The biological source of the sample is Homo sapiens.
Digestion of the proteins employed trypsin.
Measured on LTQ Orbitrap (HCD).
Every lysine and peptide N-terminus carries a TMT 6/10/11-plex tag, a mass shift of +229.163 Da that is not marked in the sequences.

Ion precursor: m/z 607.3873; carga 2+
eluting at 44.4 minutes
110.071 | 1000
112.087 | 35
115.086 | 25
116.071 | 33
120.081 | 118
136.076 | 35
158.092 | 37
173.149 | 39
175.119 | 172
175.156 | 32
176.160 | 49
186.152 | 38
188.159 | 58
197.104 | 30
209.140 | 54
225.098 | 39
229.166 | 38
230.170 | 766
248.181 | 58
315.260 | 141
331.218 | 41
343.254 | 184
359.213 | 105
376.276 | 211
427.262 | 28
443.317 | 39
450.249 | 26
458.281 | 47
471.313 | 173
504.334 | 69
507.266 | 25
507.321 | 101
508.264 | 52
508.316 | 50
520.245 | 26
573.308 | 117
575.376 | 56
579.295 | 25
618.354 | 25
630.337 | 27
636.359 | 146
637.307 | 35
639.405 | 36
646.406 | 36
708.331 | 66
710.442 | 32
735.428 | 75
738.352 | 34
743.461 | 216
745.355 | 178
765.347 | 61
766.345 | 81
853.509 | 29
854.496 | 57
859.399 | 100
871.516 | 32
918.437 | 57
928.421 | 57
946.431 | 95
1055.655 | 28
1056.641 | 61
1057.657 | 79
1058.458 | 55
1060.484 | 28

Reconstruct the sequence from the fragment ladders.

Precursor m/z = 607.3873, charge = 2+, neutral mass = 1212.760 Da.

y ions, from the C-terminus, starting at water plus a proton (19.018):
y1 376.276: +357.258 = K(+229.16)
y2 504.334: +128.058 = Q
y3 575.376: +71.042 = A
y4 646.406: +71.030 = A
y5 743.461: +97.055 = P
y6 871.516: +128.055 = Q
End of the y ladder to MH+: 342.25 = L/I with the terminal +229.16

The b series goes from the N-terminus, and its starting value is a proton (1.007):
b1 343.254: +342.247 = L/I with the terminal +229.16
b2 471.313: +128.059 = Q
b4 639.405: +168.092 = a gap that could be A + P
b5 710.442: +71.037 = A
Beyond the last b ion, up to the whole peptide (MH+, less water): 485.31 = a gap that could be K(+229.16) + Q

matched_peptide = IQPAAQK; calculated_mass = 1212.760 Da. Caveat: nothing in these steps tells L from I.

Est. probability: 99%
Ions assigned: 376.276 (y1), 504.334 (y2), 575.376 (y3), 646.406 (y4), 743.461 (y5), 871.516 (y6), 343.254 (b1), 471.313 (b2), 639.405 (b4), 710.442 (b5), 854.496 (y6-NH3), 315.260 (a1), 443.317 (a2), 230.170 (tag ion)